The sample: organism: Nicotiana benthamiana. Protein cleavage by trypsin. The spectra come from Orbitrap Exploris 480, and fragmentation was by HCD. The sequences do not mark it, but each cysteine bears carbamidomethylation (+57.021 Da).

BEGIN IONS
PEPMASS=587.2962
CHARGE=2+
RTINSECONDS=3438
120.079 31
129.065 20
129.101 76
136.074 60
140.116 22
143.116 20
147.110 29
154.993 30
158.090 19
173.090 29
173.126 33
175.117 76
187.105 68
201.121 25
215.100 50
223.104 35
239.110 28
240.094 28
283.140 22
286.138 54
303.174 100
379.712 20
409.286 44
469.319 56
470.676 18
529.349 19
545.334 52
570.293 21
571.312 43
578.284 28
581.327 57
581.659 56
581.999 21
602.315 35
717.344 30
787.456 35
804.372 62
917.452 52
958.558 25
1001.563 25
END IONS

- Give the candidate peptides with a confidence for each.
  - QQLSDALDQR - near certain, 99%

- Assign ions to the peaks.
  y2 (303.174); y1 (175.117); y7 (804.372); y8 (917.452); y5 (602.315); y6 (717.344); b2-17 (240.094); b2-18 (239.110); parent-18^2 (578.284); y1-17 (158.090)

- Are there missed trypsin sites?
  Missed cleavages: none.

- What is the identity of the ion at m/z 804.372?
  m/z 804.372 represents y7, namely the last 7 residues (SDALDQR), charge 1+.

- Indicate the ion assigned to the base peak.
  Ion: y2. m/z: 303.174. Corresponds to the last 2 residues (QR), charge 1+.

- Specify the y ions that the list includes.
  y1, y2, y5, y6, y7 and y8.